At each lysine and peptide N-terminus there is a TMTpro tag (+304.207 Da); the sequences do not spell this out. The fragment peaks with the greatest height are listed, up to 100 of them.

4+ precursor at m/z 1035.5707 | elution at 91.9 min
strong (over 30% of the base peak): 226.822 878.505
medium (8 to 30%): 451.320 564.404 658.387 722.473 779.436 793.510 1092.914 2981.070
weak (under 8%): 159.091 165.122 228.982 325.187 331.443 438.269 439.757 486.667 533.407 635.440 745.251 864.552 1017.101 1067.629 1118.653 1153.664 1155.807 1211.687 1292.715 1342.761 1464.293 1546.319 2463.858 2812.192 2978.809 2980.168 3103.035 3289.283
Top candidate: GQFAAVPLNILGDKTTADYVDAGYWAASAIK
Confidence: 90%
PTMs: only the fixed ones | Formula: C172[13C]21H299N39[15N]6O54 | Monoisotopic mass: 4138.2561 Da | Mass error: -0.6 ppm | Explained intensity: 44% | Bond coverage: 12 of 30
Peak labels:
y1 +K	451.320
y2 +I	564.404
y3 +A	635.440
y4 +S	722.473
y5 +A	793.510
y6 +A	864.552
b5	779.436
b6 +V	878.505
b14++	1017.101
b15++ +T	1067.629
b17++ +TA	1153.664
b19++ +DY	1292.715
int. PLN	325.187
int. PLNI	438.269
imm(W)	159.091

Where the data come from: The digest was prepared with trypsin. For these measurements the instrument was Orbitrap Fusion Lumos.